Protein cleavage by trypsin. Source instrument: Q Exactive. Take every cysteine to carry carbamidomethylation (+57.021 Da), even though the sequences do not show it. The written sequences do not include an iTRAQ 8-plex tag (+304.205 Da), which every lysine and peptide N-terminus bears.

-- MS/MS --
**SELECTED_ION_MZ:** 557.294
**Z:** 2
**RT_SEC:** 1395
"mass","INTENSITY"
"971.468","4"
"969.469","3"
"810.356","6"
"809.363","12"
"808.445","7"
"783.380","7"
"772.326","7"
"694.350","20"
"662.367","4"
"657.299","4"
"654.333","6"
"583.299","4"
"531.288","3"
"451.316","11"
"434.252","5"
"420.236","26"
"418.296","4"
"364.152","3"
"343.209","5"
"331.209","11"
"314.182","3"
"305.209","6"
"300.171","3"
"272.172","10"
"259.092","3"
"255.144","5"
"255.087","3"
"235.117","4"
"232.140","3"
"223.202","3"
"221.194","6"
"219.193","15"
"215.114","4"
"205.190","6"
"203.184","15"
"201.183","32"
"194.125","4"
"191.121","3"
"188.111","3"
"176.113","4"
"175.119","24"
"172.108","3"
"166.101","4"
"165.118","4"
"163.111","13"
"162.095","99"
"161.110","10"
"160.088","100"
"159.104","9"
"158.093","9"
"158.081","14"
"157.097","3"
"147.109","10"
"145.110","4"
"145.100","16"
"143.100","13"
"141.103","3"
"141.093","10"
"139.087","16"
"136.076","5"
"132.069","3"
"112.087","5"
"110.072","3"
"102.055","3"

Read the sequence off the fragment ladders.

The neutral mass calculated from the precursor m/z 557.294 and charge 2+ is 1112.573 Da.

y series, C-terminal residue first, counted from water plus a proton (19.018):
y1 175.119: +156.101 = R
y2 232.140: +57.021 = G
y3 331.209: +99.069 = V
y5 531.288: +200.079 = a gap that may be A + E (this step gives no order)
y6 694.350: +163.062 = Y
Between the last y ion and the whole peptide (MH+): 419.23 = D with the terminal +304.21

The b ladder begins at 1.007 (a proton) and is read from the N-terminus:
b1 420.236: +419.229 = D with the terminal +304.21
b2 583.299: +163.063 = Y
b3 654.333: +71.034 = A
b4 783.380: +129.047 = E
Last b ion to whole peptide (MH+, less water): 312.19 = a mass that would fit R + R

The assignment is DYAEVGR, and calculation gives its mass as 1112.577 Da.

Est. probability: 99%
Fragment matches: y1 (175.119); y2 (232.140); y3 (331.209); y5 (531.288); y6 (694.350); b1 (420.236); b2 (583.299); b3 (654.333); b4 (783.380); y1-NH3 (158.093); y2-NH3 (215.114); y3-NH3 (314.182); imm(E) (102.055); imm(R-NH3) (112.087); imm(Y) (136.076)